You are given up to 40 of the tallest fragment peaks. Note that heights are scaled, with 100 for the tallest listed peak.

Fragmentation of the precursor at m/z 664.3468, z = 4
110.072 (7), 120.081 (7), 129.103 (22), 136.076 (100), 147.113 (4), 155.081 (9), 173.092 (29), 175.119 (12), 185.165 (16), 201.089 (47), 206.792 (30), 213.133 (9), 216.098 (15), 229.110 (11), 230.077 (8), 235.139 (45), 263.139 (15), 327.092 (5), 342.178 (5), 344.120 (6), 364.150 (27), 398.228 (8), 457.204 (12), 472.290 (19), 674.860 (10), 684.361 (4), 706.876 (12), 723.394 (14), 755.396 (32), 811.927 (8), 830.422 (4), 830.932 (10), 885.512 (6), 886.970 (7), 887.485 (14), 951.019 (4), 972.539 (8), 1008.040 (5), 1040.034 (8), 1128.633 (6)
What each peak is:
mz,ion
110.07,imm H
129.10,y1-H2O
136.08,imm Y
147.11,y1
173.09,a2
201.09,b2
230.08,internal DN
263.14,internal YV
342.18,internal NNL
344.12,internal DNN
364.15,b3
457.20,internal IDNN
706.88,y12²⁺
723.39,y13-CH4SO²⁺
755.40,y13²⁺
811.93,y14²⁺
885.51,y7
972.54,y8
1008.04,y18-CH4SO²⁺
1040.03,y18²⁺
1128.63,y10
Candidate peptides: {"AEYVIDNNLLPHM[+15.9949]GVSPEDRIKK": "good, 90%"}
Modifications: oxidation on M13 | Monoisotopic mass: 2653.3534 Da | Precursor error: +1.8 ppm | Intensity explained: 62% | Bonds covered: 10 of 22 | Protein: DNA-directed RNA polymerase subunit beta (PF1564, Q8U0M3) | Position in protein: 291-313

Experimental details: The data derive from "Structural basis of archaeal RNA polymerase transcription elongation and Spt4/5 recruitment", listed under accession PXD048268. The sample was sourced from Pyrococcus furiosus. Experimental condition: material: His-tag affinity eluate from cell lysate; genotype: His-tagged rpoD (RNA polymerase subunit D); treatment: pulldown bait: His-tagged RNA polymerase; time: 12 hours growth; medium: half-strength SME with yeast extract, peptone, pyruvate; setting: 95 °C, anaerobic. Protease for the digest: trypsin. Instrument = Q Exactive HF.